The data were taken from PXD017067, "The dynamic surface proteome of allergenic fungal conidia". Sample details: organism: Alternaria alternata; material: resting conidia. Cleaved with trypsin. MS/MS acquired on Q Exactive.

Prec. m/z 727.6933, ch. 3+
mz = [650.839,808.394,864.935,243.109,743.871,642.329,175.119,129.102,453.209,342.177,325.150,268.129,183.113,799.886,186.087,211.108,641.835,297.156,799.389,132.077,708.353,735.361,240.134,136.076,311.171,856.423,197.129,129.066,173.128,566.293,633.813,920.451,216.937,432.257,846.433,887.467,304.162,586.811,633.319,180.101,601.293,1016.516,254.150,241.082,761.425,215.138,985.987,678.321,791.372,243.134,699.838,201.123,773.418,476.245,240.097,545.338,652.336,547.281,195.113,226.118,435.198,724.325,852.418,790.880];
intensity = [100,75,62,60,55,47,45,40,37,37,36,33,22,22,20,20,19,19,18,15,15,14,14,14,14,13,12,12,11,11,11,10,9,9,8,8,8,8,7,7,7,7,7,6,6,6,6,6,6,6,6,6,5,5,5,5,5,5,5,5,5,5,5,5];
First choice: [Gln->pyro-Glu]-QVGGQLEADQRENNNLKER (99%)
Modified residues: cyclisation to pyroglutamate on the N-terminus
Formula: C88H145N31O34
Calculated monoisotopic mass: 2180.0570 Da
Error: +0.5 ppm
Order taken from the database: Q1-V2
Interpreted peaks:
- y1, 175.119
- y2, 304.162
- y3, 432.257
- y4, 545.338
- y7, 887.467
- y8, 1016.516
- y9++, 586.811
- y10++, 650.839
- y11++, 708.353
- y12++, 743.871
- y13++, 808.394
- y14++, 864.935
- y17++, 985.987
- b2, 211.108
- b3, 268.129
- b4, 325.150
- b5, 453.209
- b6, 566.293
- y10-H2O++, 641.835
- y10-NH3++, 642.329
- y11-NH3++, 699.838
- y12-NH3++, 735.361
- y13-H2O++, 799.389
- y13-NH3++, 799.886
- y14-NH3++, 856.423
- y15-NH3++, 920.451
- b5-H2O, 435.198
- a2, 183.113
- a3, 240.134
- a4, 297.156
- internal GQ, 186.087
- internal LE-CO, 215.138
- internal GGQ, 243.109
- internal LE, 243.134
- internal NNL, 342.177